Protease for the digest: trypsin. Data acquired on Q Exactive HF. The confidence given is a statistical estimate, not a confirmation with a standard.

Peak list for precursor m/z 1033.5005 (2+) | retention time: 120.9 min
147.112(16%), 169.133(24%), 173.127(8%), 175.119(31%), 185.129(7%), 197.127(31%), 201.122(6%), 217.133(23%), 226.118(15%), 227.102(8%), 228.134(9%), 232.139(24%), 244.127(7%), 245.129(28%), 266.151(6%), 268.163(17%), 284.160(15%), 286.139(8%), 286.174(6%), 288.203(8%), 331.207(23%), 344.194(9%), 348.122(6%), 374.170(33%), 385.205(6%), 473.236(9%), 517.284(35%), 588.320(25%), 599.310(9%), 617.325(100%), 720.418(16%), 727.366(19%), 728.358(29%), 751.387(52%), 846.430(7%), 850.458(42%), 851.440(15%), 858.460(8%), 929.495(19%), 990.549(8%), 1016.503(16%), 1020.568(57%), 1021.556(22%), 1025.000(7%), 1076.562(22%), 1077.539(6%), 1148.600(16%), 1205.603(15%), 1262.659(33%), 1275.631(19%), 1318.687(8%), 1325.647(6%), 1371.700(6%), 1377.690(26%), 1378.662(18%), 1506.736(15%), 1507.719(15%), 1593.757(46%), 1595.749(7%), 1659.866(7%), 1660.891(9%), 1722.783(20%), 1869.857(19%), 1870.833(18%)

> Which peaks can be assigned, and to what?
1020.568 = y9, 751.387 = y6, 1593.757 = y14, 850.458 = y7, 517.284 = y4, 374.170 = internal PFE, 1262.659 = y11, 197.127 = b2, 175.119 = y1, 245.129 = internal PF, 1377.690 = y12, 588.320 = y5, 169.133 = a2, 232.139 = y2, 331.207 = y3, 217.133 = internal PF-CO, 1722.783 = y15, 1869.857 = y16, 1148.600 = y10, 1506.736 = y13, 344.194 = b3, 473.236 = b4, 1025.000 = p-NH3 2+

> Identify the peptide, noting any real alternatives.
{"VPFESEDNQGIVYAWVGR": 0.99}

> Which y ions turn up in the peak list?
y1, y2, y3, y4, y5, y6, y7, y9, y10, y11, y12, y13, y14, y15 and y16.

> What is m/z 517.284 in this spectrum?
The identity of the m/z 517.284 peak is y4: the last 4 residues (WVGR), charge 1+.

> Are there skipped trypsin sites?
No.